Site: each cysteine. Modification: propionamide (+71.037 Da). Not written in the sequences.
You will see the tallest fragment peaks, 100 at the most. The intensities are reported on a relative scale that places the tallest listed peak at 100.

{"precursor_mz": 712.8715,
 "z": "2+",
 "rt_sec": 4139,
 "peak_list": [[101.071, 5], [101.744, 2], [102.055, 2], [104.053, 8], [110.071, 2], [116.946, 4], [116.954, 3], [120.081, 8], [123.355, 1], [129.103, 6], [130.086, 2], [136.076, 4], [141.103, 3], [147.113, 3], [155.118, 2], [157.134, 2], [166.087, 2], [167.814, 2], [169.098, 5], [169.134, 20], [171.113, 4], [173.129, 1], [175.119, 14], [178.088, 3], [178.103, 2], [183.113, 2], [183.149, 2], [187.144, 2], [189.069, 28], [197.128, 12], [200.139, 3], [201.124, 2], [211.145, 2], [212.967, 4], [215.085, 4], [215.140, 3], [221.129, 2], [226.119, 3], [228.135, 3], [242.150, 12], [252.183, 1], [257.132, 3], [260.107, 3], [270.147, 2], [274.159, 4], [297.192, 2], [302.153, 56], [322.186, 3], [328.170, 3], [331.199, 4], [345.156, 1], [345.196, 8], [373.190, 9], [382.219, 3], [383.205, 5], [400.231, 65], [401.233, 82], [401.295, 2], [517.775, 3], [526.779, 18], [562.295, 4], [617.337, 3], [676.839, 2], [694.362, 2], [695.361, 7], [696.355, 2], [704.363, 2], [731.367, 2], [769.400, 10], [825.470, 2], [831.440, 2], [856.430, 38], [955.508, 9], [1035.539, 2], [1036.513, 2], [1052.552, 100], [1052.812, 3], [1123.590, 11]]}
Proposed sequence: MGLAPVSGYNLFR (99%)
Modifications: none
Molecular formula: C65H101N17O17S
Error: +0.2 ppm
Intensity explained: 60%
Bonds covered: 8 of 12
Source protein: D-amino acid oxidase (DAO, A0AAA9TVT1)
Protein's organism: Bos taurus
Observed mass: 1423.728 Da
Cleavage: one end was not made by the enzyme
Order not fixed by the main ion series: M1-G2, G8-L11
Fragment matches: 104.053 imm M, 120.081 imm F, 136.076 imm Y, 141.103 int. AP-CO, 169.098 int. AP, 169.134 int. PV-CO, 171.113 int. GL, 175.119 y1, 189.069 b2, 197.128 int. PV, 200.139 int. NL-CO, 228.135 int. NL, 242.150 int. GLA, 274.159 a3, 302.153 b3, 322.186 y2, 345.196 a4, 373.190 b4, 517.775 y9-H2O 2+, 526.779 y9 2+, 562.295 y10 2+, 695.361 b8-H2O, 704.363 precursor-NH3 2+, 769.400 y6, 856.430 y7, 955.508 y8, 1052.552 y9, 1123.590 y10

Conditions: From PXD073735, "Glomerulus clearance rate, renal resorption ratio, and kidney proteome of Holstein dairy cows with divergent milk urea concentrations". The sample was obtained from Bos taurus. Conditions of this sample: strain: German Holstein; material: kidney cortex and medulla; medium: total mixed ration, 15% crude protein. The digestion used trypsin. The instrument used was Q Exactive HF.